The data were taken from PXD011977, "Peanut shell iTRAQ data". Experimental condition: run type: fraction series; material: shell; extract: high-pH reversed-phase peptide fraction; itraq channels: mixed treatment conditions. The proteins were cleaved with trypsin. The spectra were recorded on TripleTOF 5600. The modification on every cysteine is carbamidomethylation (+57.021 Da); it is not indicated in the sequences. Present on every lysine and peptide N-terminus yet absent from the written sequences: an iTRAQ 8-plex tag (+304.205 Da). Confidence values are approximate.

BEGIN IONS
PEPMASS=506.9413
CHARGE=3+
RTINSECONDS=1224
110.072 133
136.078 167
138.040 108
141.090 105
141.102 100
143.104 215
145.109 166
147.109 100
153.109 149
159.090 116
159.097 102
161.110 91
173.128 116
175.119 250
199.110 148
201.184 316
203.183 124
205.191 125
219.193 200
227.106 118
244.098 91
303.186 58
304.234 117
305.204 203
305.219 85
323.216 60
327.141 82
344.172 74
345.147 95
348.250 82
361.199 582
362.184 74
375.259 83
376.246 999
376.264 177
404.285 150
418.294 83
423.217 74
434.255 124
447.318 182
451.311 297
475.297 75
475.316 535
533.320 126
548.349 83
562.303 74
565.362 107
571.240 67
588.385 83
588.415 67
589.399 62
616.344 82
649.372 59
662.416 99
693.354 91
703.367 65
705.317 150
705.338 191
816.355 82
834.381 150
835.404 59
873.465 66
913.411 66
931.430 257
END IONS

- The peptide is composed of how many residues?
  The peptide has 10 residues.

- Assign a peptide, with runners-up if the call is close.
  AVLPETQDWR
Confidence in the match: near certain
Next best: none found

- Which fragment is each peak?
  imm. W 159.090 | y1 175.119 | y2-NH3 344.172 | internal-TQD 345.147 | a1 348.250 | y2 361.199 | b1 376.246 | a2 447.318 | b2 475.316 | internal-PETQD 571.240 | b3 588.415 | y5 705.338 | y6-H2O 816.355 | y6 834.381 | y7-H2O 913.411 | y7 931.430

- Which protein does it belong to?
  Thiol protease aleurain-like (Ahy_A03g013804, A0A445DW87), residues 144 to 153 (shared; other genes: 1).